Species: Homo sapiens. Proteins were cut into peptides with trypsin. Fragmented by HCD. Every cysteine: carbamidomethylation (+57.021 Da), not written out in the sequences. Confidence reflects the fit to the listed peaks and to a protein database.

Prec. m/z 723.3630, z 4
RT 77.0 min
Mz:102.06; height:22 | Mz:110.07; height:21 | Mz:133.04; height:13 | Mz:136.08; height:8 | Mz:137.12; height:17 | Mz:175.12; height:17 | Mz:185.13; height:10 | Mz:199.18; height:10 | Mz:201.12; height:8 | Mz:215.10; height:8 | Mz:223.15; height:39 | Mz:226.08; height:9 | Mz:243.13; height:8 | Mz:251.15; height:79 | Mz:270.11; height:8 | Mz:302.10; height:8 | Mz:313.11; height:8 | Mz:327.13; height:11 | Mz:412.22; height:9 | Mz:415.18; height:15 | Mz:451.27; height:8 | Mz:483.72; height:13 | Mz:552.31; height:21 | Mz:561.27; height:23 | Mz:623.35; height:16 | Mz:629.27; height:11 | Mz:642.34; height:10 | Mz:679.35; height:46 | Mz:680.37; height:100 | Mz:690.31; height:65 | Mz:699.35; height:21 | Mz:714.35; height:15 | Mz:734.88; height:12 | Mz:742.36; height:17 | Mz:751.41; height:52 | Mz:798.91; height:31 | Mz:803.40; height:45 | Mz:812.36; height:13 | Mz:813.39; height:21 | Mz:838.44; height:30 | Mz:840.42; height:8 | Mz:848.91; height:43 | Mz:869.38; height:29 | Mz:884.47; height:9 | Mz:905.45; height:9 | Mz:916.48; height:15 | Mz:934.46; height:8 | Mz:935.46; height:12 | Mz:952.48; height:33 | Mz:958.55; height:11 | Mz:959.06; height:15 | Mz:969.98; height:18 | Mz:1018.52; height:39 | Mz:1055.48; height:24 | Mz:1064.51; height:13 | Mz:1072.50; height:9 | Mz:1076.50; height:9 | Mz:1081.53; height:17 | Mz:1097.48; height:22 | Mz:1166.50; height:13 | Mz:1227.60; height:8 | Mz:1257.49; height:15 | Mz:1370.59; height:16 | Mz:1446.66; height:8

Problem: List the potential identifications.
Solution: HLPSSDSMSLKVDVEALENSAGATYIR
Assignment confidence: firm

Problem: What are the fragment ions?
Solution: {"imm. E": 102.06, "imm. H": 110.07, "imm. Y": 136.08, "y1": 175.12, "internal AL": 185.13, "internal SL": 201.12, "internal VD": 215.10, "a2": 223.15, "internal LE": 243.13, "b2": 251.15, "internal DVEA": 415.18, "y3": 451.27, "y4": 552.31, "y5": 623.35, "y6": 680.37, "y7": 751.41, "b15²⁺": 813.39, "y8": 838.44, "b16²⁺": 848.91, "b17²⁺": 905.45, "y9-H2O": 934.46, "y9-NH3": 935.46, "y9": 952.48, "b18²⁺": 969.98, "b10": 1055.48, "y10-NH3": 1064.51, "y10": 1081.53}